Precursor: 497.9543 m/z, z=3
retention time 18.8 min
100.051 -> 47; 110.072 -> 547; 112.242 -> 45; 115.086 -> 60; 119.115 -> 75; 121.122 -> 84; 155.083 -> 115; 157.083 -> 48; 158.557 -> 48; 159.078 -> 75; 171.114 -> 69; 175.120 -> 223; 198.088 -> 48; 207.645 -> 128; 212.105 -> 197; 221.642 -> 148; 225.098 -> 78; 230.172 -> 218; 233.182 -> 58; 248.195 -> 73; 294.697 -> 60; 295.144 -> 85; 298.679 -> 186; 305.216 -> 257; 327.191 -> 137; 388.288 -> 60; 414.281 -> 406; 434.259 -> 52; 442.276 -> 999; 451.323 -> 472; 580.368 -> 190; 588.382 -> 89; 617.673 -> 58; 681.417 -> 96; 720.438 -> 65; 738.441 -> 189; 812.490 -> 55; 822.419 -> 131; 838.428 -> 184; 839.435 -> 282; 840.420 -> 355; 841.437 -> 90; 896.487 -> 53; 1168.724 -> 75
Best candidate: (+304.21)-HPGGTGTEK(+304.21) (99%)
Chemical formula: C52[13C]14H108N14[15N]4O20; Error: +4.8 ppm; Matched intensity: 59%; Bonds covered: 7 of 8; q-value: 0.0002; Neutral mass: 1490.841 Da; Order not shown by the fragments: P2-G3
Interpreted peaks: y1 at 451.323 | y2 at 580.368 | y3 at 681.417 | y4 at 738.441 | y6 at 896.487 | b1 at 442.276 | b1^2+ at 221.642 | b3^2+ at 298.679 | b4^2+ at 327.191 | y4-18 at 720.438 | a1 at 414.281 | PG internal at 155.083 | GT internal at 159.078 | PGG internal at 212.105 | imm. H at 110.072 | cleaved tag at 305.216

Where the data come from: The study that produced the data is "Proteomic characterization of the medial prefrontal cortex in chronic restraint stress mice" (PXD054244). Sample from Mus musculus. Sample details: material: medial prefrontal cortex. Digest: trypsin. Note that the instrument was Orbitrap Fusion Lumos.